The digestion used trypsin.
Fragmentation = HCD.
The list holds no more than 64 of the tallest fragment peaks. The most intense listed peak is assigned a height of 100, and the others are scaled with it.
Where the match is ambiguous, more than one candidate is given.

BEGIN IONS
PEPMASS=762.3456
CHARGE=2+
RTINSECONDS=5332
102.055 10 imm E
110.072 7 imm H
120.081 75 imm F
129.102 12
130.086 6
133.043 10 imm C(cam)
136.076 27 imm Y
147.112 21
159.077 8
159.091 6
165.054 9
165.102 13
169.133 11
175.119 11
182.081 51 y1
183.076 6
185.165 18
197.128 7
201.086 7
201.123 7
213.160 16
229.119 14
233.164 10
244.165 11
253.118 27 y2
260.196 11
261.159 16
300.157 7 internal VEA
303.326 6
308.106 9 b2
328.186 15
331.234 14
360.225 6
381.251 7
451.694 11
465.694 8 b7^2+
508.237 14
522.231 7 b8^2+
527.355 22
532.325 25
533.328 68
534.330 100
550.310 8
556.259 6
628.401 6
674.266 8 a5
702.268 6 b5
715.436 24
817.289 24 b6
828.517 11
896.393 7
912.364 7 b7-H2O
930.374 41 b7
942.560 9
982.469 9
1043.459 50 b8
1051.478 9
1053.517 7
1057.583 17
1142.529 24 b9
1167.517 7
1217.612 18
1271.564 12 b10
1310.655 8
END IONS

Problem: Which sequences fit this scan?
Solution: FC(+57.02)QEHDILVEAY (almost certain)

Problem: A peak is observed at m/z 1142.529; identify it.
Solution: At m/z 1142.529: b9, corresponding to the first 9 residues (FCQEHDILV), charge 1+.

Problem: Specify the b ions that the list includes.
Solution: b2, b5, b6, b7, b8, b9 and b10.